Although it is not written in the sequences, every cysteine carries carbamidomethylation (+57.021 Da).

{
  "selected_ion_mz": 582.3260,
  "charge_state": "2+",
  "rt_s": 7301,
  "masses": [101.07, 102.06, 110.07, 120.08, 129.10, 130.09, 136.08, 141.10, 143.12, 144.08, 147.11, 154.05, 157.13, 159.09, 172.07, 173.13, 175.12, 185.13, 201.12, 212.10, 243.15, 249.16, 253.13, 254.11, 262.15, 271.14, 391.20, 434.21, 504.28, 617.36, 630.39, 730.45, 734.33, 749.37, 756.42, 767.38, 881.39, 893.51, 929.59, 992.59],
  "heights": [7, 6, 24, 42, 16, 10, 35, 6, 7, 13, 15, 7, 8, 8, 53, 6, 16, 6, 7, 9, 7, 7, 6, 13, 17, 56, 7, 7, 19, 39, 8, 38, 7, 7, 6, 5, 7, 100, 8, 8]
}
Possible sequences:
* NGVYIILESR, firm, 99%
Monoisotopic mass: 1162.6346 Da; Share of listed intensity explained: 65%; Source protein: Thromboxane-A synthase (TBXAS1, A0A8V0YIP2); Position in protein: 526-535; Species: Gallus gallus; Precursor neutral mass: 1162.637 Da; Residues the ladder does not order: N1-G2
Peak annotations: 102.06 (E immonium), 136.08 (Y immonium), 144.08 (a2), 172.07 (b2), 175.12 (y1), 243.15 (a3), 253.13 (b3-H2O), 254.11 (b3-NH3), 262.15 (y2), 271.14 (b3), 391.20 (y3), 434.21 (b4), 504.28 (y4), 617.36 (y5), 730.45 (y6), 893.51 (y7), 992.59 (y8)

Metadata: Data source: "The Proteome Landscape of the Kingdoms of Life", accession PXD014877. The digestion used trypsin. MS/MS on Q Exactive, fragmentation by HCD.